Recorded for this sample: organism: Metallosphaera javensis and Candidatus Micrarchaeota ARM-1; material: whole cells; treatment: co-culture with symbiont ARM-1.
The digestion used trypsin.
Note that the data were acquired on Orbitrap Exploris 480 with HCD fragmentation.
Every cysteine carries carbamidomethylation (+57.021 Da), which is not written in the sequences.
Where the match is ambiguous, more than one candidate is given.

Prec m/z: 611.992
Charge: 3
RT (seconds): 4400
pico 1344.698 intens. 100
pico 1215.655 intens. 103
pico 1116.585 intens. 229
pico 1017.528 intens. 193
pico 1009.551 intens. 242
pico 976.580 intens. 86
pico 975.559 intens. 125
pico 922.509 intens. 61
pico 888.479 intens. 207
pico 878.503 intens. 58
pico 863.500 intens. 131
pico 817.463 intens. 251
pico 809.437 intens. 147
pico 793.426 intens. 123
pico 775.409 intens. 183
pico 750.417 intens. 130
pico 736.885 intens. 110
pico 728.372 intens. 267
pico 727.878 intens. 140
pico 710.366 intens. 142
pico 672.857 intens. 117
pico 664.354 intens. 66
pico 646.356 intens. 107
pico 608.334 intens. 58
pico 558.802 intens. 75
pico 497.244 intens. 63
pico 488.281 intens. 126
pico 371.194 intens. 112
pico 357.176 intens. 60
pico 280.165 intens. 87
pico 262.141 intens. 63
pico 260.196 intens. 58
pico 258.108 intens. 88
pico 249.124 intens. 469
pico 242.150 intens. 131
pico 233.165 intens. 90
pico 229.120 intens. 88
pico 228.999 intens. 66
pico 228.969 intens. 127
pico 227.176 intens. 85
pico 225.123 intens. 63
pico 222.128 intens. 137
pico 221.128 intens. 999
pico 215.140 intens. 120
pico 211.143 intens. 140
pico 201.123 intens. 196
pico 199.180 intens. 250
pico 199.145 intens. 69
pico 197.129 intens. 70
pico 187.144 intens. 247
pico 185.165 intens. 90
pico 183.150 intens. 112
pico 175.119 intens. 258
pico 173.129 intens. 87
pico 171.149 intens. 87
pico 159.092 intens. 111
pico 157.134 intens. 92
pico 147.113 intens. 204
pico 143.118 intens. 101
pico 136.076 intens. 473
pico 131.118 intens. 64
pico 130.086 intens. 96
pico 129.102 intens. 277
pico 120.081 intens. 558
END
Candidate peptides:
#1 TFLQEVVELEKEVDR (99%)
Calculated monoisotopic mass: 1832.9520 Da; Explained intensity: 52%
Interpreted peaks: 120.081 imm. F | 171.149 int VV-CO | 175.119 y1 | 199.145 int VV | 201.123 int EV-CO | 221.128 a2 | 229.120 int EV | 242.150 int LQ | 249.124 b2 | 258.108 int QE | 357.176 int QEV | 371.194 int LQE | 558.802 y9++ | 608.334 y10++ | 646.356 y5 | 664.354 y11-NH3++ | 672.857 y11++ | 727.878 y12-H2O++ | 728.372 y12-NH3++ | 736.885 y12++ | 775.409 y6 | 793.426 y13++ | 888.479 y7 | 1017.528 y8 | 1116.585 y9 | 1215.655 y10 | 1344.698 y11